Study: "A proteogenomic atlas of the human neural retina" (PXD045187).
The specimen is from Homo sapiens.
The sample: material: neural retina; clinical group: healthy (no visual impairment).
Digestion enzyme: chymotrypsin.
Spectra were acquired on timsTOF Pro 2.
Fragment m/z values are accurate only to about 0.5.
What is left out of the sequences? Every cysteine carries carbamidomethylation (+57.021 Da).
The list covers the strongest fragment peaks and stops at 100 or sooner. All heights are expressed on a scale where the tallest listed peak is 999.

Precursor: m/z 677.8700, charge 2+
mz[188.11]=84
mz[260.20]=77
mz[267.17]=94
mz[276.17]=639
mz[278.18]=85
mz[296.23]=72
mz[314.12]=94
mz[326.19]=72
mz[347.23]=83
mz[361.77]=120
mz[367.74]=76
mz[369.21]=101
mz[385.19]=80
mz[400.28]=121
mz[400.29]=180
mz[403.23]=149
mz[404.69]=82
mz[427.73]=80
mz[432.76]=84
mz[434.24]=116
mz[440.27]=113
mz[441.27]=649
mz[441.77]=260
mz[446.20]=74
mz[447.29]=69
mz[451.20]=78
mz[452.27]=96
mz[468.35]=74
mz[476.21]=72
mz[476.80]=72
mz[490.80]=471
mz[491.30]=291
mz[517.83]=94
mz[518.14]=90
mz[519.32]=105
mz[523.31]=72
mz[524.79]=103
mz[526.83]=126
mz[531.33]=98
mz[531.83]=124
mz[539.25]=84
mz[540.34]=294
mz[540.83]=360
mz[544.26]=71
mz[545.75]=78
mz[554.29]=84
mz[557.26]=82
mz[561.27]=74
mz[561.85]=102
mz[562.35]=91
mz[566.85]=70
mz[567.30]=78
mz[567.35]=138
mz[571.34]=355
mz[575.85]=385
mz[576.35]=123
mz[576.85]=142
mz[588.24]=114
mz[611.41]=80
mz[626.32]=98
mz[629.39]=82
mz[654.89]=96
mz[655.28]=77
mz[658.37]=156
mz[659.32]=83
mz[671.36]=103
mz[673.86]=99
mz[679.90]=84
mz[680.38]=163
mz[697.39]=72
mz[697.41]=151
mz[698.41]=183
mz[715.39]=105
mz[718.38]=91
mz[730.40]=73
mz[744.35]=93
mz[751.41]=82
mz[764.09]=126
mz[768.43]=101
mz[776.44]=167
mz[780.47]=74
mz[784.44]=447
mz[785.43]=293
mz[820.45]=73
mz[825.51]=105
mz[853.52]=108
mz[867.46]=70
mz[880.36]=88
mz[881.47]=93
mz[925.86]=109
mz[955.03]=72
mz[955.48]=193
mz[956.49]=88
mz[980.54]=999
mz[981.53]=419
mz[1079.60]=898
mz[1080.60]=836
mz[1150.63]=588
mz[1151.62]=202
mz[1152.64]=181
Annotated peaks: {"y2+ +AW": 276.17, "y5+ +PVV": 571.34, "y6+ +S": 658.37, "y9+ +PAE": 955.48, "b4+": 400.29, "b7+ +PAE": 697.41, "b8+ +S": 784.44, "b9+ +P": 881.47, "b9++": 441.27, "b10+ +V": 980.54, "b10++": 490.80, "b11+ +V": 1079.60, "b12+ +A": 1150.63, "b12++": 575.85, "b3-NH3+": 296.23, "b7-NH3+": 680.38, "a6+ or b11++": 540.34, "y6+ 13C": 659.32, "b8+ 13C": 785.43, "y9+ 13C": 956.49, "b10+ 13C": 981.53, "b12+ 13C": 1151.62}
Suggested sequence: KALSPAESPVVAW (0.99)
Chemical formula: C63H99N15O18
Error: -2.8 ppm
Explained intensity: 47%
Bonds covered: 7 of 12
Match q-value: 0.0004
Taxon: Homo sapiens
Observed mass: 1353.725 Da